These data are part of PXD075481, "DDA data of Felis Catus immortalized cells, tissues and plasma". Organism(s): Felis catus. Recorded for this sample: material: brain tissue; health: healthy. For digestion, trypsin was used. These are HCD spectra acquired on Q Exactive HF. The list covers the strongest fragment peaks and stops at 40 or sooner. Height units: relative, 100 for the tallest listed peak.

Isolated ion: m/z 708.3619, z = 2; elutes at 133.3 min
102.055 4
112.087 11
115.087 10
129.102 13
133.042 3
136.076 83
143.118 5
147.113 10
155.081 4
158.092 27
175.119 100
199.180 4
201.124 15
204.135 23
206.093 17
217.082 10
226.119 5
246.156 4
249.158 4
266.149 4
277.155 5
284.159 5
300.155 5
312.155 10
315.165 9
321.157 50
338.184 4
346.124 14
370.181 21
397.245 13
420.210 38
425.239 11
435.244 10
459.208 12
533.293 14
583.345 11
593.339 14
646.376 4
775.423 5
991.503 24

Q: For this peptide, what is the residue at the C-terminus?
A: Lysine (K)

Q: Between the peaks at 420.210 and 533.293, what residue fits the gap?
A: Measured gap 113.083 versus residue mass 113.084: a match to leucine or isoleucine (L/I).

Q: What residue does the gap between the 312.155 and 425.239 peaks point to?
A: The difference is 113.084, which corresponds to leucine or isoleucine (L/I), residue mass 113.084.

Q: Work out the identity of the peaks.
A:
- imm(E), 102.055
- y1-H2O, 129.102
- y1, 147.113
- y2, 204.135
- a3, 284.159
- b3, 312.155
- y3-H2O, 315.165
- internal-SEE, 346.124
- a4, 397.245
- y4, 420.210
- b4, 425.239
- internal-ISEE, 459.208
- y5, 533.293
- y6, 646.376
- y7, 775.423
- y9, 991.503

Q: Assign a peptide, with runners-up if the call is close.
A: (pyro)-QSIISEELISEGK
Probability: 0.99

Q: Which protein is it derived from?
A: Nudix hydrolase domain-containing protein (NUDT5, A0ABI7Z1V7), residues 15 to 27.

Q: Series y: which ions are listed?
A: y1, y2, y4, y5, y6, y7 and y9.

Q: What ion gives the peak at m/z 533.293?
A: Assignment for m/z 533.293: y5, i.e. the last 5 residues (ISEGK), charge 1+.